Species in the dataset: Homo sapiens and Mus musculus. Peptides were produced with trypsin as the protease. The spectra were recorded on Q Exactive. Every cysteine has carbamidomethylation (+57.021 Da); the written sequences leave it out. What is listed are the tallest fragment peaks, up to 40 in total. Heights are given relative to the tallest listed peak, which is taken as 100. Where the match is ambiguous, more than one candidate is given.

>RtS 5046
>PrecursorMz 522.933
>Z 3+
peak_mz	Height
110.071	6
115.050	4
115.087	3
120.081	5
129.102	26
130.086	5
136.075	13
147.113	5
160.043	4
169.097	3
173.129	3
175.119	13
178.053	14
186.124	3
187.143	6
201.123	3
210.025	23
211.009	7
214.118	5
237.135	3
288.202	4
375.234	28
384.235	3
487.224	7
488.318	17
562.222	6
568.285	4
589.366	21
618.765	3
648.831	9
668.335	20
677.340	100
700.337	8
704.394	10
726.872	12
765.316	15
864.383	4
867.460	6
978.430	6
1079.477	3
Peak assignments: {"y1": 175.12, "y2": 288.20, "y3": 375.23, "y4": 488.32, "y5": 589.37, "y6": 704.39, "y7": 867.46, "y11²⁺": 648.83, "y12²⁺": 677.34, "y13²⁺": 726.87, "b2": 115.05, "b3": 214.12, "b8": 700.34, "b10": 978.43, "b11": 1079.48, "y12-H2O²⁺": 668.34, "b7-NH3": 568.29, "a3": 186.12, "int(LS-CO)": 173.13, "int(LS)": 201.12, "Y immonium": 136.08}
Likeliest peptide: GGVGSRADYDTLSLR
Probability correct: 99%
Modified residues: none
Chemical formula: C65H107N21O24
Share of listed intensity explained: 67%
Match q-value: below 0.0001
Observed mass: 1565.777 Da
Residues the ladder does not order: S5-D8